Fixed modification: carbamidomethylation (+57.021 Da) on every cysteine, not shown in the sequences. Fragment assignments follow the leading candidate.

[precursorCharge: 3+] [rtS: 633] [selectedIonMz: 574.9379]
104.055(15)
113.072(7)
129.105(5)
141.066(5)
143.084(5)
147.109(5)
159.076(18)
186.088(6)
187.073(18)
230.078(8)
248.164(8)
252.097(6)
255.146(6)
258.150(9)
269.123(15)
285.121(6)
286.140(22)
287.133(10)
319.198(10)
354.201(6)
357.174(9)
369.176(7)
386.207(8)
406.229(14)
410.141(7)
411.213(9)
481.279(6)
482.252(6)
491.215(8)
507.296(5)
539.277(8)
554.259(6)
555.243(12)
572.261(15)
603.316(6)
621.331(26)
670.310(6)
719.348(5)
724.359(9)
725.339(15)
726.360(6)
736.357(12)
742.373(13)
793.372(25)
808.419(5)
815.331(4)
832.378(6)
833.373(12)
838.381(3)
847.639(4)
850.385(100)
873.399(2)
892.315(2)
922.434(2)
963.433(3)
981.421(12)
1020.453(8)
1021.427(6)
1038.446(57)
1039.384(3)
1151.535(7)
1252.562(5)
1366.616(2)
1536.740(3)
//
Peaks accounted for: y2 +TK 248.164; y3 +A 319.198; y4 +S 406.229; y6 +NT 621.331; y7 +D 736.357; y8 +G 793.372; y9 +G 850.385; y10 +M 981.421; y10 2+ 491.215; y11 +G 1038.446; y12 +L 1151.535; y13 +T 1252.562; y14 +N 1366.616; y15 2+ +A 719.348; y16 +V 1536.740; b2 +DA 187.073; b3 +V 286.140; b4 +A 357.174; b6 +NT 572.261; b8 +LG 742.373; b9 +M 873.399; y6-H2O 603.316; y9-H2O 832.378; y9-NH3 833.373; y10-H2O 963.433; y11-H2O 1020.453; y11-NH3 1021.427; b6-H2O 554.259; b6-NH3 555.243; b8-H2O 724.359; b8-NH3 725.339; a2 159.076; a3 258.150; int AN 186.088; int DN 230.078; int ANT-H2O 269.123; int ANT 287.133; imm M 104.055
Rank 1: DAVANTLGMGGDNTSATK
P(correct): 0.70
Competing matches: DAVANTLGMGGDNTSTAK, 0.30
The evidence is split between these peptides.

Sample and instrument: Proteins were digested with trypsin. The data come from TripleTOF 5600.